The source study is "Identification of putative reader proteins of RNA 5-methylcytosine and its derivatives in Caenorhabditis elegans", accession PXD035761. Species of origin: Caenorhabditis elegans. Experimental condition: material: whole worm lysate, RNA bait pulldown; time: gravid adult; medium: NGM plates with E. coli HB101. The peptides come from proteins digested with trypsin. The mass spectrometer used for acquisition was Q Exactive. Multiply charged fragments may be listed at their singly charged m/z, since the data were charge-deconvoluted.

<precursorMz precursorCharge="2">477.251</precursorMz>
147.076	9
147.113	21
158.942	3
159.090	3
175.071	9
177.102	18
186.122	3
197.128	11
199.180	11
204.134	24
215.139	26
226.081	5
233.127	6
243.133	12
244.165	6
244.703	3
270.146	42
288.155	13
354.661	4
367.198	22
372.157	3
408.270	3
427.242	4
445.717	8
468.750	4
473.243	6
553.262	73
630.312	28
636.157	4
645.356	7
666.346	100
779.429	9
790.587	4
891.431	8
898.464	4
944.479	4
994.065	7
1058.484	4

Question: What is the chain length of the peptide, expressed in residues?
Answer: 9 residues in total.

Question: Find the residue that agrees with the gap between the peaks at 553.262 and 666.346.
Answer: The spacing comes out at 113.084. That corresponds to leucine or isoleucine (L/I), residue mass 113.084.

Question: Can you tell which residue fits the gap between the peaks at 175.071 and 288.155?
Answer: That is a gap of 113.084, so it matches leucine or isoleucine (L/I) (residue mass 113.084).

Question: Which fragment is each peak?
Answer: 147.113 is y1 +K | 204.134 is y2 +G | 367.198 is y3 +Y | 553.262 is y5 +GE | 666.346 is y6 +L | 779.429 is y7 +I | 175.071 is b2 +SS | 288.155 is b3 +I | 186.122 is y2-18 | 270.146 is b3-18 | 147.076 is a2

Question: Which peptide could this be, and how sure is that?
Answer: SSILGEYGK
Confidence: secure

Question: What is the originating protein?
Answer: Short/branched chain specific acyl-CoA dehydrogenase, mitochondrial (acdh-3, O44549), residues 256 to 264.

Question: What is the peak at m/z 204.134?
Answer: At m/z 204.134: y2, corresponding to the last 2 residues (GK), charge 1+.

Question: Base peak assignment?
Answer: That peak, m/z 666.346, is y6: the last 6 residues (LGEYGK), charge 1+.